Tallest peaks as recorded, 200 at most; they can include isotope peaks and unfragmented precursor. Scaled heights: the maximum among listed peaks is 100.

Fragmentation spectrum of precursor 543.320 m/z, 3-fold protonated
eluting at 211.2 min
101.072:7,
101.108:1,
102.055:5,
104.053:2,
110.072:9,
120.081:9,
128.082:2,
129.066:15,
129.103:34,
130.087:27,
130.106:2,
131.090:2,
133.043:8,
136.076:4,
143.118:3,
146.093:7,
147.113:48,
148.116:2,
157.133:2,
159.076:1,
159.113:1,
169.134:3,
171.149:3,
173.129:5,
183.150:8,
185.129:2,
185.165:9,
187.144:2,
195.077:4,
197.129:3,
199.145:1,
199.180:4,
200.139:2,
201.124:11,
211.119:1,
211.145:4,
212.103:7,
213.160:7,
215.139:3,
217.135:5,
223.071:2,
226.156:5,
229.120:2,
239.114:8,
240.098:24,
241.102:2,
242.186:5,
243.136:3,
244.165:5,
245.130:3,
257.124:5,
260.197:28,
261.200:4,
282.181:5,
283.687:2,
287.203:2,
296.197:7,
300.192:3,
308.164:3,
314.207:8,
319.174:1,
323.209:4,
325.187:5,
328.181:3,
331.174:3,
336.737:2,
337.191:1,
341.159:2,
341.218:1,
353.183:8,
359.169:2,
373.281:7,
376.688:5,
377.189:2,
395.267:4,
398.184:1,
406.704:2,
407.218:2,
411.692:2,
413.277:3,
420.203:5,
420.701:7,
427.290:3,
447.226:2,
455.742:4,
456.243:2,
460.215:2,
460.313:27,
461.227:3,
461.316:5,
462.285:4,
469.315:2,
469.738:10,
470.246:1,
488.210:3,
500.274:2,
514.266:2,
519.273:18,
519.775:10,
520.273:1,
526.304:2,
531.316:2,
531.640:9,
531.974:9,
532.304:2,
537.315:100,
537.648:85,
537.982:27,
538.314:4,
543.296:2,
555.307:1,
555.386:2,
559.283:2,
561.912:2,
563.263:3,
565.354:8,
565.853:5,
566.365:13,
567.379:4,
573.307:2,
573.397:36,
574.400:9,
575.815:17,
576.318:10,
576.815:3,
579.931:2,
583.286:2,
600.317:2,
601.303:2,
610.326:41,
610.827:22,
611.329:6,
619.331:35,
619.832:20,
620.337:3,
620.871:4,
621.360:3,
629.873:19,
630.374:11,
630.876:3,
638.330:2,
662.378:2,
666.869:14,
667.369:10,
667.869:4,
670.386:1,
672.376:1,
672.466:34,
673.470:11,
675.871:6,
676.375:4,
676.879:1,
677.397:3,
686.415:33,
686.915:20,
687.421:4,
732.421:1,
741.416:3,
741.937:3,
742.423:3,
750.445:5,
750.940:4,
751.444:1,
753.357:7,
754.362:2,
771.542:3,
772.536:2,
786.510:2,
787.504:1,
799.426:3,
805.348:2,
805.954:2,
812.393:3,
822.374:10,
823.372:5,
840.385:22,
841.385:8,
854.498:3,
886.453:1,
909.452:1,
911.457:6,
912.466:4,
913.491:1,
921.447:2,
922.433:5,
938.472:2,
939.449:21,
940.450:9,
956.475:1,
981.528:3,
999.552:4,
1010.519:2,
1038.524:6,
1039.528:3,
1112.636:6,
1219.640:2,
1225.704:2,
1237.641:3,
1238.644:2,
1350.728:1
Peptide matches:
  QQLERDSVVLSLLK (99%)
PTMs: none
Calculated mass: 1626.9305 Da
Matched intensity: 71%
Bonds covered: 12 of 13
Source protein: Centromere/kinetochore protein zw10 homolog (ZW10, O43264)
Assigned peaks: a1 at 101.07 | immonium K at 101.11 | immonium E at 102.06 | y1-H2O at 129.10 | y1-NH3 at 130.09 | y1-H2O 13C at 130.11 | y1-NH3 13C at 131.09 | y1 at 147.11 | y1 13C at 148.12 | internal VV-CO at 171.15 | internal LS-CO at 173.13 | internal VL-CO at 185.17 | y3++ at 187.14 | internal VV at 199.15 | internal LS at 201.12 | internal VL at 213.16 | internal LE-CO at 215.14 | b2-H2O at 239.11 | b2-NH3 at 240.10 | b2-NH3 13C at 241.10 | y2-H2O at 242.19 | internal LE at 243.14 | b2 at 257.12 | y2 at 260.20 | y2 13C at 261.20 | internal VLS-H2O at 282.18 | y5++ at 287.20 | internal LSL-H2O at 296.20 | internal VLS at 300.19 | internal LSL at 314.21 | b5-H2O++ at 319.17 | b5++ at 328.18 | y6++ at 336.74 | internal RDS-H2O at 341.16 | b3-NH3 at 353.18 | internal RDS at 359.17 | y3 at 373.28 | b6-H2O++ at 376.69 | b6-H2O++ 13C at 377.19 | internal VLSL at 413.28 | b7-H2O++ at 420.20 | b7-NH3++ at 420.70 | internal LSLL at 427.29 | y4 at 460.31 | y4 13C at 461.32 | b8-H2O++ at 469.74 | internal ERDS at 488.21 | internal LERD at 514.27 | b9-H2O++ at 519.27 | b9-H2O++ 13C at 519.78 | b9-H2O++ 13C2 at 520.27 | precursor-H2O+++ at 537.32 | precursor-H2O+++ 13C at 537.65 | precursor-H2O+++ 13C2 at 537.98 | precursor-H2O+++ 13C3 at 538.31 | y5-H2O at 555.39 | y10++ at 565.35 | y10++ 13C at 565.85 | y5 at 573.40 | y5 13C at 574.40 | b10-H2O++ at 575.82 | b10-H2O++ 13C at 576.32 | b10-H2O++ 13C2 at 576.82 | b11-H2O++ at 619.33 | b11-H2O++ 13C at 619.83 | b11-H2O++ 13C2 at 620.34 | y11-H2O++ at 620.87 | y11-NH3++ at 621.36 | y11++ at 629.87 | y11++ 13C at 630.37 | y11++ 13C2 at 630.88 | b5-NH3 at 638.33 | y6 at 672.47 | y6 13C at 673.47 | b12-H2O++ at 675.87 | b12-H2O++ 13C at 676.38 | b12-H2O++ 13C2 at 676.88 | y12++ at 686.42 | y12++ 13C at 686.92 | y12++ 13C2 at 687.42 | b13-H2O++ at 732.42 | b13++ at 741.42 | y13-NH3++ at 741.94 | y13++ at 750.45 | y13++ 13C at 750.94 | y13++ 13C2 at 751.44 | b6-NH3 at 753.36 | b6-NH3 13C at 754.36 | y7 at 771.54 | b7-NH3 at 840.39 | b7-NH3 13C at 841.39 | b8-H2O at 938.47 | b8-NH3 at 939.45 | b8-NH3 13C at 940.45 | b8 at 956.48 | b9-NH3 at 1038.52 | b9-NH3 13C at 1039.53 | b12-H2O at 1350.73

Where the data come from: The sample was prepared from Homo sapiens. Recorded for this sample: material: colorectal tissue, microdissected cells (FFPE); clinical group: adenoma. Cleaved with trypsin. Fragmented by HCD.